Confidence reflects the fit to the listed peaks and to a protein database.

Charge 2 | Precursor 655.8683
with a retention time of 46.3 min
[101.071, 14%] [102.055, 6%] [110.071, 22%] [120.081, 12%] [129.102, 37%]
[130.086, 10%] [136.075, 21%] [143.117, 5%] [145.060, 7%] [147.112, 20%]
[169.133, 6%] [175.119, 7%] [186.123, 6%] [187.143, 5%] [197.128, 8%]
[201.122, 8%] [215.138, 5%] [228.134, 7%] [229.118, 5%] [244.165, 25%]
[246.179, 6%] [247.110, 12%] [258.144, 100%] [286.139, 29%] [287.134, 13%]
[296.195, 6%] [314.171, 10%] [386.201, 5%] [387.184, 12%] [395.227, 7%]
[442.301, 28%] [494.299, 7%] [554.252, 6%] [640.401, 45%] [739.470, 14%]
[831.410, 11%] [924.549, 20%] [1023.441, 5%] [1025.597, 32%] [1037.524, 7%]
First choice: [+57.0215]-DLTGQVPTPVVK, 0.65 / D[+57.0215]LTGQVPTPVVK, 0.05
Ion assignments (top candidate): {"a2": 258.144, "y6": 640.401, "y1-H2O": 129.102, "y10": 1025.597, "b2": 286.139, "y4": 442.301, "y1": 147.112, "y9": 924.549, "y7": 739.470, "Q immonium": 101.071, "TGQ internal": 287.134, "b3": 387.184, "y1-NH3": 130.086, "VP internal": 197.128, "PTPVV internal": 494.299, "a1": 145.060, "QV internal": 228.134, "VPTP internal": 395.227, "PVV internal": 296.195, "y2": 246.179, "VP-CO internal": 169.133, "b5-H2O": 554.252, "LT-CO internal": 187.143, "TGQV internal": 386.201, "LT internal": 215.138}

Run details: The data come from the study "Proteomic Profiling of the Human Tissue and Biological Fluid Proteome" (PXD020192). The sample was sourced from Homo sapiens. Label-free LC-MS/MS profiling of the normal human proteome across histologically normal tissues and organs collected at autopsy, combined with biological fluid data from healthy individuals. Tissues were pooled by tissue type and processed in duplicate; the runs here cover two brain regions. Experimental condition: material: medulla oblongata; clinical group: normal. Proteolytic enzyme: trypsin. Acquisition: HCD on Q Exactive HF.